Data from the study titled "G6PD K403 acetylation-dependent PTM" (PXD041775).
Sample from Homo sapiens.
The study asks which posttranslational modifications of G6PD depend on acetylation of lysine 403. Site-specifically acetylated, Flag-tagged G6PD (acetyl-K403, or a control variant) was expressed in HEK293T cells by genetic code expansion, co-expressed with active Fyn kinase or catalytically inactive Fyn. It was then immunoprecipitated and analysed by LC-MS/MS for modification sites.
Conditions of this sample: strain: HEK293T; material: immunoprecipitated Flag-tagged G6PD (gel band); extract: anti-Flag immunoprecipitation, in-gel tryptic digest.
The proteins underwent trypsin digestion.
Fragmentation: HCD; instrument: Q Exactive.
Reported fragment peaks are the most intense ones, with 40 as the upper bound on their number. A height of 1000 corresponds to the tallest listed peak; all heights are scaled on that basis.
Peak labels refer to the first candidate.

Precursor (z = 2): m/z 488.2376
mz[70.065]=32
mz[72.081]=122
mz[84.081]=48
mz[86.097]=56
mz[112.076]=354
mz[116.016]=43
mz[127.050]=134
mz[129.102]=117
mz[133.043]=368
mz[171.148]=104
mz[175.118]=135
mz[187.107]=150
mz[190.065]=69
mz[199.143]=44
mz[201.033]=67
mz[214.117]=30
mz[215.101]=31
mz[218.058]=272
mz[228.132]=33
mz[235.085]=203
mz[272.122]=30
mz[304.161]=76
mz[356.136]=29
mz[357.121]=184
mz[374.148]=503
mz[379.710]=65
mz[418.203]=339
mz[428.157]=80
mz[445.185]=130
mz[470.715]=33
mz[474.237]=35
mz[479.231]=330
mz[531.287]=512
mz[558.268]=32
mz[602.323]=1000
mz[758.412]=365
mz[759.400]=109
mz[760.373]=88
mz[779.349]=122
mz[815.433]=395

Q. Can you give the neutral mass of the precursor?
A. It comes to 974.461 Da, via (m/z − 1.00728) × 2.

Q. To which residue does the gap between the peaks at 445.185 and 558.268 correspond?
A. gap=113.083; residue=leucine or isoleucine (L/I); residue mass=113.084

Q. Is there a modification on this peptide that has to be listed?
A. Reportable modification: yes; carbamidomethylation on C1 and formylation on K3.

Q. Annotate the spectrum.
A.
Imm-L/I: 86.097
a1: 133.043
y1: 175.118
a2: 190.065
int. GK[Formyl]: 214.117
b2: 218.058
int. K[Formyl]A: 228.132
y2: 304.161
b3-H2O: 356.136
b3-NH3: 357.121
b3: 374.148
y6++: 379.710
y3: 418.203
b4-NH3: 428.157
b4: 445.185
precursor-H2O++: 479.231
y4: 531.287
b5: 558.268
y5: 602.323
y6: 758.412
y7: 815.433

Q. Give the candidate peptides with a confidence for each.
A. C[Carbamidomethyl]GK[Formyl]ALNER, probable, 90%

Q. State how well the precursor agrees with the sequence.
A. The calculated value is m/z 488.2375, and the resulting error is +0.3 ppm.

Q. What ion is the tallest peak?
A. The ion at m/z 602.323 is y5, corresponding to the last 5 residues (ALNER), charge 1+.

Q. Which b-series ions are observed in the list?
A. b2, b3, b4 and b5.